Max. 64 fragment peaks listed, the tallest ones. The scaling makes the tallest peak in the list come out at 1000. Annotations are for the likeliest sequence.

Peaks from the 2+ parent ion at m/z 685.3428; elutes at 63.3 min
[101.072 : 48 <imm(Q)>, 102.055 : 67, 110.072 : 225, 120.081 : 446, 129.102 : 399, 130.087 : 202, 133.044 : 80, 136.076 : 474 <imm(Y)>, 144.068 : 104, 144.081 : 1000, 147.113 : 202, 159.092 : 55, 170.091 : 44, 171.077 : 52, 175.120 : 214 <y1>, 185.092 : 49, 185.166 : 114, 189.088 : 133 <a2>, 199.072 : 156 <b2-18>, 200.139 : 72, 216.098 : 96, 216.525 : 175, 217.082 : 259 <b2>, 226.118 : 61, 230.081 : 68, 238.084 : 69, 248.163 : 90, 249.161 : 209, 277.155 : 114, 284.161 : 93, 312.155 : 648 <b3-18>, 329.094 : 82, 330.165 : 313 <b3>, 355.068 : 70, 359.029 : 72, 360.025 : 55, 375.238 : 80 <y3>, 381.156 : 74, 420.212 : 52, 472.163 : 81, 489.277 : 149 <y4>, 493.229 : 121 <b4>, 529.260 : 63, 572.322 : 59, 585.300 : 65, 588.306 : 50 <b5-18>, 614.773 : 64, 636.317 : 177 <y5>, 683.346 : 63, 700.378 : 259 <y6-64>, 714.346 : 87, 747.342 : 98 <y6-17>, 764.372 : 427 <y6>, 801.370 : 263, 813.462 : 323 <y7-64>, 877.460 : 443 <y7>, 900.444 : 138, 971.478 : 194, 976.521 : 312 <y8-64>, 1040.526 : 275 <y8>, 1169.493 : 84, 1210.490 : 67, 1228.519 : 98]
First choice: N(+0.98)TLYLQM(+15.99)NSLR
Estimated confidence: 0.99
PTMs: deamidation on N1 and oxidation on M7 | Formula: C58H96N16O20S | Precursor mass error: +0.2 ppm | Cleavages seen: 8 of 10 | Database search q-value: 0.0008 | Order not shown by the fragments: N1-T2, S9-L10

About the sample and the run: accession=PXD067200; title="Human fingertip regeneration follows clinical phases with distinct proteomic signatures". Species of origin: Homo sapiens. Experimental condition: material: wound fluid; clinical group: fingertip amputation wound; treatment: silicone finger cap. For digestion, trypsin was used. For these measurements the instrument was Q Exactive HF.